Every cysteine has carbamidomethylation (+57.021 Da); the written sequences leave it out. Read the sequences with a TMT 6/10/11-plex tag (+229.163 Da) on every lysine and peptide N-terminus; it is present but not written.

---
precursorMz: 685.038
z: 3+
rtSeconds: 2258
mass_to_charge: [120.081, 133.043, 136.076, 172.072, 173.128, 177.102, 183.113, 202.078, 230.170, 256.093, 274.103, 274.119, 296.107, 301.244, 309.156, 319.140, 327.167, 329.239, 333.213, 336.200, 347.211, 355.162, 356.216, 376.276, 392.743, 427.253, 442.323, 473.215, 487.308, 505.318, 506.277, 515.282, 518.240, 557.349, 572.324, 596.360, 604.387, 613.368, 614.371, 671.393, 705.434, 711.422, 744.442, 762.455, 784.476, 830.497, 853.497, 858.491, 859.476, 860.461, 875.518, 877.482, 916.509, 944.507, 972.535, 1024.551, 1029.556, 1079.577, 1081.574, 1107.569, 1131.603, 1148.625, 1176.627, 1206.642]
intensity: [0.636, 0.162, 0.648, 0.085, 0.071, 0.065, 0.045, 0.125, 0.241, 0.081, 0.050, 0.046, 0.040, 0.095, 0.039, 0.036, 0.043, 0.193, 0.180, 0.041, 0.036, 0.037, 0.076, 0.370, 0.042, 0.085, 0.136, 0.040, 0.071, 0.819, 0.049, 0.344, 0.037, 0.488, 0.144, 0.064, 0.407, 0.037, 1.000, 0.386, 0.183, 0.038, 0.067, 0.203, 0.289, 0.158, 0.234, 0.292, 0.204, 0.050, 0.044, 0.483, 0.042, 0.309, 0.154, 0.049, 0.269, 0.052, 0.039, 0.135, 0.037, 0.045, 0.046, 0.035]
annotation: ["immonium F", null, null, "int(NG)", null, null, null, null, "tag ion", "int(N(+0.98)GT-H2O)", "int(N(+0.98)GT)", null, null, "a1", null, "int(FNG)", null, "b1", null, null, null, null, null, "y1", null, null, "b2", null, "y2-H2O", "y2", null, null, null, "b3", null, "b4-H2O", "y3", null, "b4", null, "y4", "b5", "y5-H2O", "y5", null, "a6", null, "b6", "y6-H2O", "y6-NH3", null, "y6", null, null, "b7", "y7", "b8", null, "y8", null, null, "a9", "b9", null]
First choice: VIDGPFNGFN(+0.98)GTVEK
Reliability: 99%
Modifications: deamidation on N10
Chemical formula: C88[13C]8H147N19[15N]2O28
Theoretical neutral mass: 2052.0934 Da
Intensity explained: 64%
Bonds covered: 14 of 14
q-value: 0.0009
Observed mass: 2052.092 Da
Residues the ladder does not order: none

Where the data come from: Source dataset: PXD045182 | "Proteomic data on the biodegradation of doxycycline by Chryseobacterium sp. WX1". The sample analysed here came from Chryseobacterium sp. P567. Sample conditions: strain: WX1; material: cells; time: 24 h; medium: doxycycline degradation medium. Enzymatic digestion was performed using trypsin. Instrument: Orbitrap Exploris 480, HCD.